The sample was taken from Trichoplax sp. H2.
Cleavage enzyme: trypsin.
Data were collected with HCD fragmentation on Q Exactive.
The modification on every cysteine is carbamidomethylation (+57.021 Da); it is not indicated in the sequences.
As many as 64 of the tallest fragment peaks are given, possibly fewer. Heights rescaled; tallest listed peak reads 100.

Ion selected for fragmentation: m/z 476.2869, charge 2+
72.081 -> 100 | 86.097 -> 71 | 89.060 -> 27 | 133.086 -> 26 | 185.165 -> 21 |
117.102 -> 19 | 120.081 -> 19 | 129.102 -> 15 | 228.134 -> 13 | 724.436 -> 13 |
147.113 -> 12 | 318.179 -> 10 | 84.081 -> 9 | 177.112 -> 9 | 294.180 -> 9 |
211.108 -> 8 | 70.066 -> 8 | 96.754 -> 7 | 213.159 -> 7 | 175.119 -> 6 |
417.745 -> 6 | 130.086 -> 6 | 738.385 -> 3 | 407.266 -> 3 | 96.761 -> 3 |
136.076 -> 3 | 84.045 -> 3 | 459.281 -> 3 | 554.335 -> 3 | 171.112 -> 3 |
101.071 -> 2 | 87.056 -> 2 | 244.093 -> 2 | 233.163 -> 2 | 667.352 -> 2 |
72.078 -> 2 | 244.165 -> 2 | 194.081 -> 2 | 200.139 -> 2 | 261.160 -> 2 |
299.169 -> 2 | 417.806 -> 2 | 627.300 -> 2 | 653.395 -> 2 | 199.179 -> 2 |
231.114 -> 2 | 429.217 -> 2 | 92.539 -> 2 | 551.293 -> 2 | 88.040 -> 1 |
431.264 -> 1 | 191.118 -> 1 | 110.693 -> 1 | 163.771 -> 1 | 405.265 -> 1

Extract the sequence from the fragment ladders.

The precursor ion at m/z 476.2869 carries charge 2+, so its neutral mass is 950.559 Da.

y ladder (C-terminus first), start = water + proton (19.018):
y1 147.113: +128.095 = K
y2 294.180: +147.067 = F
y3 407.266: +113.086 = L/I
y4 554.335: +147.069 = F
y5 653.395: +99.060 = V
y6 724.436: +71.041 = A
Step from the final y ion to the whole peptide (MH+): 227.13 = tentatively A + R, or L/I + N, or Q + V, order unknown

b series read N-terminus first; origin at a proton (1.007):
b2 228.134: +227.127 = tentatively A + R, or L/I + N, or Q + V, order unknown
b3 299.169: +71.035 = A

Together the steps give {227.127}AVFLFK, with each open stretch written as its mass. Leu and Ile weigh the same, so both are written L.

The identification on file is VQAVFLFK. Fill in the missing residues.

VQ weighs 227.127, for the gap of 227.127.
Calculated mass 950.559 Da; observed 950.559 Da.

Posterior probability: 99%
Labelled peaks: 72.081 imm. V | 84.045 imm. Q-NH3 | 84.081 imm. K-NH3 | 86.097 imm. L/I | 101.071 imm. Q | 120.081 imm. F | 129.102 y1-H2O+ | 130.086 y1-NH3+ | 147.113 y1+ | 171.112 internal AV | 200.139 a2+ | 211.108 b2-NH3+ | 228.134 b2+ | 233.163 internal FL-CO | 261.160 internal FL | 294.180 y2+ | 299.169 b3+ | 318.179 internal AVF | 407.266 y3+ | 431.264 internal AVFL | 554.335 y4+ | 653.395 y5+ | 724.436 y6+